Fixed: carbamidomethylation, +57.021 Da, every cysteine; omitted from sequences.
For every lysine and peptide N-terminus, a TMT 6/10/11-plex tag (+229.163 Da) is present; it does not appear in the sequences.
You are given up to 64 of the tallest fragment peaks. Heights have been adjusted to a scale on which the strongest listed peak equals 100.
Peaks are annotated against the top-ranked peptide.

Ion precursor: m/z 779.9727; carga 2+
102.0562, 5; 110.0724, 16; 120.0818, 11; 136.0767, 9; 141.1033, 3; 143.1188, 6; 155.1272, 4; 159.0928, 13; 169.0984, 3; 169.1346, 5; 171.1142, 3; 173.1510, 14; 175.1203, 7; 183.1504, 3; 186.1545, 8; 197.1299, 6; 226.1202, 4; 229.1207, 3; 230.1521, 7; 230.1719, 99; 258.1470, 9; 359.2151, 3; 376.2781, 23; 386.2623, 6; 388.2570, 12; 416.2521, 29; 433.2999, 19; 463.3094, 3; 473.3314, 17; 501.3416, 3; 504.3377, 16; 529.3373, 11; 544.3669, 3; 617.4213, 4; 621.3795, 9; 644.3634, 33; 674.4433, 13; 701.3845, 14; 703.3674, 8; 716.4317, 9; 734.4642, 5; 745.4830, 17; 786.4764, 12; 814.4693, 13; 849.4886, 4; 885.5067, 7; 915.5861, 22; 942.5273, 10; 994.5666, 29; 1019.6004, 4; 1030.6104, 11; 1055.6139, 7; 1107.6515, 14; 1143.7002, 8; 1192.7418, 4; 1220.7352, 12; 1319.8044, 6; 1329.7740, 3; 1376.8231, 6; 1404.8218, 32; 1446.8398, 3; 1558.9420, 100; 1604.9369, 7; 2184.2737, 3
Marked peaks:
  376.2781 y1
  433.2999 y2
  504.3377 y3
  617.4213 y4
  674.4433 y5
  745.4830 y6
  915.5861 y8
  1030.6104 y9
  1143.7002 y10
  416.2521 b1
  529.3373 b2
  644.3634 b3
  701.3845 b4
  814.4693 b5
  885.5067 b6
  942.5273 b7
  1055.6139 b8
  388.2570 a1
  501.3416 a2
  786.4764 a5
  1558.9420 p
  159.0928 W immonium
  230.1719 intact tag
Potential peptides:
1) WIDGIAGLAGK (99%)
Precursor error: +1.5 ppm; Explained intensity: 61%; Neutral mass: 1557.931 Da; Order not fixed by the main ion series: none

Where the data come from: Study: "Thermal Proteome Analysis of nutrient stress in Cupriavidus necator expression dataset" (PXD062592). Species: Cupriavidus necator H16. Recorded for this sample: strain: H16; material: cells. The proteins were cleaved with trypsin. Data were collected on Q Exactive. These are deconvoluted peaks, so an ion of higher charge, the precursor included, can appear at its 1+ m/z.